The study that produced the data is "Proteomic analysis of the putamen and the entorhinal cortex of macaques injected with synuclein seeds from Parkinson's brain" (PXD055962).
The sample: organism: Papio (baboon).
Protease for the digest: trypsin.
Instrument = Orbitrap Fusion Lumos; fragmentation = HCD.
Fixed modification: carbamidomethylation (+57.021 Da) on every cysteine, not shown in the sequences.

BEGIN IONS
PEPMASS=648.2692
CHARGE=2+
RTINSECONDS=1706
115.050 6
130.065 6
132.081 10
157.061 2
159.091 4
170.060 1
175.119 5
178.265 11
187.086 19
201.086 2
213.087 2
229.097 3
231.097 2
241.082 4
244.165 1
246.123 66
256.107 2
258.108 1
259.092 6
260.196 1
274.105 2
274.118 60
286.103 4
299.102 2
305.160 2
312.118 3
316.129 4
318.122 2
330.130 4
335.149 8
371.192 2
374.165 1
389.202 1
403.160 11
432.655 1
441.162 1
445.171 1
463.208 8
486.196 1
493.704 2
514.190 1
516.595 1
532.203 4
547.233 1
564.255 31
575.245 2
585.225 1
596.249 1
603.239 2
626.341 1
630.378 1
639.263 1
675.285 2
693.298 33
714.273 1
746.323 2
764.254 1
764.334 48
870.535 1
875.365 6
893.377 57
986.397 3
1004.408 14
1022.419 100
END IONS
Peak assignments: 159.091 [Imm-W], 175.119 [y1], 201.086 [int. EA], 213.087 [int. ET-H2O], 231.097 [int. ET], 241.082 [int. EE-H2O], 246.123 [a2], 256.107 [b2-H2O], 259.092 [int. EE], 274.118 [b2], 312.118 [int. EEA-H2O], 316.129 [int. WE], 318.122 [y2-NH3], 330.130 [int. EEA], 335.149 [y2], 403.160 [b3], 445.171 [int. WEE], 463.208 [y3], 514.190 [b4-H2O], 532.203 [b4], 547.233 [y4-NH3], 564.255 [y4], 575.245 [a5], 585.225 [b5-H2O], 603.239 [b5], 639.263 [parent-H2O++], 675.285 [y5-H2O], 693.298 [y5], 714.273 [b6-H2O], 746.323 [y6-H2O], 764.334 [y6], 875.365 [y7-H2O], 893.377 [y7], 1004.408 [y8-H2O], 1022.419 [y8]
Likeliest peptide: SWEEAETQCR - 0.99
Modified residues: only the fixed ones | Calculated mass: 1294.5248 Da | Precursor mass error: -0.7 ppm | Explained intensity: 84% | Bond coverage: 8 of 9 | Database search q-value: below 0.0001 | Precursor neutral mass: 1294.524 Da | Order not fixed by the main ion series: S1-W2